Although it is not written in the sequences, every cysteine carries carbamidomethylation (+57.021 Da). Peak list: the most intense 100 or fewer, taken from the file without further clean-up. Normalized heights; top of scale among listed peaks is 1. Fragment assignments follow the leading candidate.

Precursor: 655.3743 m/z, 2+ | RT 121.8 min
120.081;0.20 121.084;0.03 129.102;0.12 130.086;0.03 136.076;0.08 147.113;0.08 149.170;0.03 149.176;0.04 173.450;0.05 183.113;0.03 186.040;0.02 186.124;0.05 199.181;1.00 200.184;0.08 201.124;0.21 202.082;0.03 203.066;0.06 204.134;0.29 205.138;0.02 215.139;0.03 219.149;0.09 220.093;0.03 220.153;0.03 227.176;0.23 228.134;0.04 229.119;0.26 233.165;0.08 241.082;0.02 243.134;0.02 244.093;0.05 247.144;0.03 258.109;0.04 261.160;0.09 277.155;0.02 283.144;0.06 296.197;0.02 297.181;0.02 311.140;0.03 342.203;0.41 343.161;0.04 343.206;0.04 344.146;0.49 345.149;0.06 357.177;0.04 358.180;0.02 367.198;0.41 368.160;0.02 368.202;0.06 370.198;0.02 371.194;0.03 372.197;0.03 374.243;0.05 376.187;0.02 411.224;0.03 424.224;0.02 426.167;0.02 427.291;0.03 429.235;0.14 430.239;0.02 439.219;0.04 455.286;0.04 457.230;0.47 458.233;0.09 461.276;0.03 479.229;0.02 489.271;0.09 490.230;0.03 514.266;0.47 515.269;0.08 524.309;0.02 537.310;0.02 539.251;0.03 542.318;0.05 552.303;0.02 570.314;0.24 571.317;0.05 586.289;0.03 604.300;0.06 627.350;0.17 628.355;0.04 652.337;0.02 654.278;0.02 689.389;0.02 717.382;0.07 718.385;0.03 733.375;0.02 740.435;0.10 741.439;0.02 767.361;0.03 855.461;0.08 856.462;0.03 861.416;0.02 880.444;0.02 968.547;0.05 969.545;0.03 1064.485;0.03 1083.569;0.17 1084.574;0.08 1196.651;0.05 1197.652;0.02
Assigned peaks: y1 = 147.113, y2 = 204.134, y3 = 367.198, y4 = 514.266, y5 = 627.350, y6 = 740.435, y7 = 855.461, y8 = 968.547, y9 = 1083.569, y10 = 1196.651, b2 = 227.176, b3 = 342.203, b4 = 455.286, b5 = 570.314, y1-H2O = 129.102, y1-NH3 = 130.086, y2-H2O = 186.124, b5-H2O = 552.303, a2 = 199.181, a4 = 427.291, a5 = 542.318, int(ID-CO) = 201.124, int(ID) = 229.119, int(IF-CO) = 233.165, int(IF) = 261.160, int(FY-CO) = 283.144, int(FY) = 311.140, int(DLD) = 344.146, int(FYG) = 368.160, int(IIF) = 374.243, int(IFY) = 424.224, int(IDLD) = 457.230, int(DIIF) = 489.271, int(IIFY) = 537.310, immonium F = 120.081, immonium Y = 136.076, immonium F+i = 121.084, a2+i = 200.184, y2+i = 205.138, b3+i = 343.206, int(DLD)+i = 345.149, y3+i = 368.202, int(IDLD)+i = 458.233, y4+i = 515.269, b5+i = 571.317, y5+i = 628.355, y6+i = 741.439, y7+i = 856.462, y8+i = 969.545, y9+i = 1084.574, y10+i = 1197.652
Best hit: IIDLDIIFYGK [0.99]
Modifications: none; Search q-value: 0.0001; Taxon: Fusobacterium nucleatum; Order not fixed by the main ion series: none

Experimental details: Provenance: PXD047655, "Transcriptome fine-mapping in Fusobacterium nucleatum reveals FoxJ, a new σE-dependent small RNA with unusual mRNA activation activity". The sample under study is from Fusobacterium nucleatum subsp. nucleatum ATCC 23726. Protease for the digest: trypsin. MS2 spectra: HCD, acquired on Orbitrap Fusion.